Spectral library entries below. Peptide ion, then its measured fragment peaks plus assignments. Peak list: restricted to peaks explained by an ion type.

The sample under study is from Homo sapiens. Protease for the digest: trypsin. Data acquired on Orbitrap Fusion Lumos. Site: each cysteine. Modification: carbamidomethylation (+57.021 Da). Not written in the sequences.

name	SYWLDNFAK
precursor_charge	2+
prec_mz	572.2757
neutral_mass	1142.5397
#mz,abundance,Annotation
223.107,1000,a2
893.454,497,y7
159.091,459,W immonium
707.373,386,y6
594.290,223,y5
479.263,133,y4
136.075,128,Y immonium
438.717,124,y7-NH3++
120.080,82,F immonium
251.103,78,b2
365.218,58,y3
876.427,46,y7-NH3
147.112,42,y1
218.149,41,y2
448.181,36,int DNFA
130.086,35,y1-NH3
230.076,33,int DN
377.149,31,int DNF
462.233,29,y4-NH3
262.118,28,int NF
129.102,28,y1-H2O
200.140,20,y2-H2O
Chance of being right: 0.99

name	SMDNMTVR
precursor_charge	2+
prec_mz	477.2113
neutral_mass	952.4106
#mz,abundance,Annotation
735.344,1000,y6
191.084,549,a2
620.317,328,y5
375.234,181,y3
175.118,177,y1
506.276,153,y4
219.079,103,b2
718.319,97,y6-NH3
274.188,83,y2
104.053,75,M immonium
334.109,42,b3
717.328,42,y6-H2O
158.092,32,y1-NH3
Chance of being right: 0.99